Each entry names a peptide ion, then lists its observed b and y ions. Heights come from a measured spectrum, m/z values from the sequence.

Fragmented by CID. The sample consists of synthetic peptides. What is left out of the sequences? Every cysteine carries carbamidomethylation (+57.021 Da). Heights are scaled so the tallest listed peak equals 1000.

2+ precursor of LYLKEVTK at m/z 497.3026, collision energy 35
[147.11:20] <y1>
[248.16:50] <y2>
[277.15:300] <b2>
[347.23:80] <y3>
[359.23:100] <y6(2+)>
[390.24:90] <b3>
[424.25:30] <b7(2+)>
[440.76:430] <y7(2+)>
[476.27:140] <y4>
[518.33:20] <b4>
[604.37:290] <y5>
[647.38:50] <b5>
[717.45:1000] <y6>
[746.44:60] <b6>
[847.49:100] <b7>
[880.51:60] <y7>

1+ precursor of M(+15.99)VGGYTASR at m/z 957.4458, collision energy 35
[304.13:70] <b3>
[333.19:210] <y3>
[361.15:100] <b4>
[434.24:120] <y4>
[524.22:220] <b5>
[597.30:210] <y5>
[625.27:370] <b6>
[654.32:400] <y6>
[696.30:70] <b7>
[711.34:1000] <y7>
[783.33:330] <b8>
[810.41:320] <y8>

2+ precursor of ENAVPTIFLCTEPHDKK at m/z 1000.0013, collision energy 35
[315.13:40] <b3>
[414.20:40] <b4>
[511.25:20] <b5>
[527.29:10] <y4>
[624.35:160] <y5>
[694.36:20] <y11(2+)>
[725.38:30] <b7>
[753.39:20] <y6>
[793.41:1000] <y13(2+)>
[842.94:120] <y14(2+)>
[854.44:60] <y7>
[872.45:10] <b8>
[878.46:60] <y15(2+)>
[926.95:40] <b16(2+)>
[935.48:60] <y16(2+)>
[985.54:10] <b9>
[1014.47:80] <y8>
[1127.55:100] <y9>
[1274.62:250] <y10>
[1375.66:40] <b12>
[1387.70:40] <y11>
[1488.75:20] <y12>
[1585.80:590] <y13>
[1724.79:70] <b15>

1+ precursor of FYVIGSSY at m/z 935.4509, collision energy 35
[311.14:130] <b2>
[410.21:230] <b3>
[413.17:20] <y4>
[523.29:220] <b4>
[526.25:460] <y5>
[580.31:170] <b5>
[625.32:170] <y6>
[667.34:260] <b6>
[754.38:1000] <b7>
[788.38:20] <y7>

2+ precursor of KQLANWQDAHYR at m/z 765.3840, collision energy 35
[257.16:30] <b2>
[338.18:141] <y2>
[370.24:40] <b3>
[371.21:10] <b6(2+)>
[441.28:91] <b4>
[475.24:162] <y3>
[488.23:20] <y7(2+)>
[528.27:20] <b9(2+)>
[545.25:40] <y8(2+)>
[546.28:1000] <y4>
[555.32:61] <b5>
[580.77:51] <y9(2+)>
[596.80:71] <b10(2+)>
[637.31:192] <y10(2+)>
[661.31:303] <y5>
[678.33:40] <b11(2+)>
[701.34:525] <y11(2+)>
[741.40:101] <b6>
[789.36:364] <y6>
[869.46:51] <b7>
[975.44:414] <y7>
[984.49:636] <b8>
[1055.53:81] <b9>
[1089.49:384] <y8>
[1160.52:434] <y9>
[1192.59:101] <b10>
[1273.61:485] <y10>
[1355.65:91] <b11>
[1401.67:71] <y11>

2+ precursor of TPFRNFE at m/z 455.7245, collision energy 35
[148.06:80] <y1>
[199.11:440] <b2>
[295.13:80] <y2>
[308.66:30] <b5(2+)>
[346.18:100] <b3>
[356.67:260] <y5(2+)>
[382.20:620] <b6(2+)>
[405.20:1000] <y6(2+)>
[409.17:60] <y3>
[502.28:40] <b4>
[565.27:100] <y4>
[616.32:150] <b5>
[712.34:640] <y5>
[763.39:210] <b6>
[809.39:70] <y6>

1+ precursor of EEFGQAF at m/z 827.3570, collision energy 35
[259.09:15] <b2>
[365.18:44] <y3>
[406.16:29] <b3>
[422.20:59] <y4>
[569.27:441] <y5>
[591.24:382] <b5>
[662.28:1000] <b6>

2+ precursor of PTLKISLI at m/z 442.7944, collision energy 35
[132.10:140] <y1>
[199.11:300] <b2>
[245.19:140] <y2>
[277.19:40] <b5(2+)>
[312.19:170] <b3>
[320.71:40] <b6(2+)>
[332.22:60] <y3>
[377.25:670] <b7(2+)>
[394.27:40] <y7(2+)>
[553.37:160] <b5>
[573.40:230] <y5>
[640.40:200] <b6>
[686.48:1000] <y6>
[753.49:790] <b7>
[787.53:390] <y7>

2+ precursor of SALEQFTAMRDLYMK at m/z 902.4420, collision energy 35
[272.16:41] <b3>
[278.15:163] <y2>
[401.20:92] <b4>
[441.22:235] <y3>
[514.26:20] <y8(2+)>
[529.26:51] <b5>
[554.30:541] <y4>
[564.78:20] <y9(2+)>
[568.28:61] <b10(2+)>
[625.80:357] <b11(2+)>
[638.31:61] <y10(2+)>
[669.33:153] <y5>
[676.33:102] <b6>
[682.34:122] <b12(2+)>
[702.34:500] <y11(2+)>
[763.87:122] <b13(2+)>
[766.87:388] <y12(2+)>
[777.38:71] <b7>
[823.41:479] <y13(2+)>
[825.43:326] <y6>
[829.39:112] <b14(2+)>
[848.41:102] <b8>
[858.93:133] <y14(2+)>
[956.47:255] <y7>
[979.46:61] <b9>
[1027.51:357] <y8>
[1128.55:571] <y9>
[1135.56:224] <b10>
[1250.58:1000] <b11>
[1275.62:459] <y10>
[1363.67:571] <b12>
[1403.68:163] <y11>
[1526.73:786] <b13>
[1532.72:102] <y12>
[1657.77:459] <b14>

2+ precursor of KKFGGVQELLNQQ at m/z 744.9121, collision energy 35
[257.20:190] <b2>
[275.14:120] <y2>
[309.19:10] <b6(2+)>
[373.22:30] <b7(2+)>
[389.18:190] <y3>
[404.27:40] <b3>
[461.29:30] <b4>
[494.28:20] <b9(2+)>
[502.26:120] <y4>
[518.31:50] <b5>
[550.83:110] <b10(2+)>
[607.85:200] <b11(2+)>
[615.35:320] <y5>
[617.38:290] <b6>
[671.88:1000] <b12(2+)>
[680.86:260] <y12(2+)>
[872.45:120] <y7>
[874.48:320] <b8>
[971.52:70] <y8>
[987.56:540] <b9>
[1028.54:30] <y9>
[1085.56:60] <y10>
[1100.65:690] <b10>
[1214.69:540] <b11>
[1232.63:130] <y11>
[1342.75:190] <b12>
[1360.72:80] <y12>

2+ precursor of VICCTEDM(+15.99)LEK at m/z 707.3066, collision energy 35
[213.16:10] <b2>
[276.16:20] <y2>
[373.19:70] <b3>
[389.24:20] <y3>
[521.22:10] <y8(2+)>
[533.22:20] <b4>
[536.27:40] <y4>
[601.23:1000] <y9(2+)>
[634.27:10] <b5>
[651.30:70] <y5>
[657.77:70] <y10(2+)>
[763.31:20] <b6>
[780.34:50] <y6>
[878.34:30] <b7>
[881.39:120] <y7>
[1025.37:30] <b8>
[1041.42:180] <y8>
[1138.46:30] <b9>
[1201.45:220] <y9>
[1267.50:90] <b10>